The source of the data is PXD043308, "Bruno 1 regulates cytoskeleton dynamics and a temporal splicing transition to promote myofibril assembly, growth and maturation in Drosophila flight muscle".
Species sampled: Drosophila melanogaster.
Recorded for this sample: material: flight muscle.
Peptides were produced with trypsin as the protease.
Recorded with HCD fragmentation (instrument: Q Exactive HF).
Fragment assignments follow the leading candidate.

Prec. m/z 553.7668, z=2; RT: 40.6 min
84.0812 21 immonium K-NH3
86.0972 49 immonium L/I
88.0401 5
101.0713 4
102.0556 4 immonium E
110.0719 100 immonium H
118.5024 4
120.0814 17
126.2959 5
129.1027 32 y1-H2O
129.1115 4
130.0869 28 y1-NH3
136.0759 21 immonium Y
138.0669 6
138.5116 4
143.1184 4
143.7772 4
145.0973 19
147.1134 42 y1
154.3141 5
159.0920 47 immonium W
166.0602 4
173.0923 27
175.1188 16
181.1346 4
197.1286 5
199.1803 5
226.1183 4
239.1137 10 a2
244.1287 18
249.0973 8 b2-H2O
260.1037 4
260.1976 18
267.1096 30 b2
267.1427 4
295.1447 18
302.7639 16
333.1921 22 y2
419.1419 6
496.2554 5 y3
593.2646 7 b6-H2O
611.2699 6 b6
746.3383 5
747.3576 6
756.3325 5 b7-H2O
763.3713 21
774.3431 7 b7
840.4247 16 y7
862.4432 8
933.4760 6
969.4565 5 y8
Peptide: HEGISSYWK
P(correct): 99%
Could also be: none
PTMs: none; Molecular formula: C51H71N13O15; Monoisotopic mass: 1105.5193 Da; Precursor error: -0.2 ppm; Backbone bonds with an ion: 5 of 8; Order not shown by the fragments: G3-S6
Looks chimeric with: TAAVC(cam)VITDR (2+), giving 173.0923 [b2], 175.1188 [y1], 244.1287 [b3], 763.3713 [y6], 862.4432 [y7], 933.4760 [y8]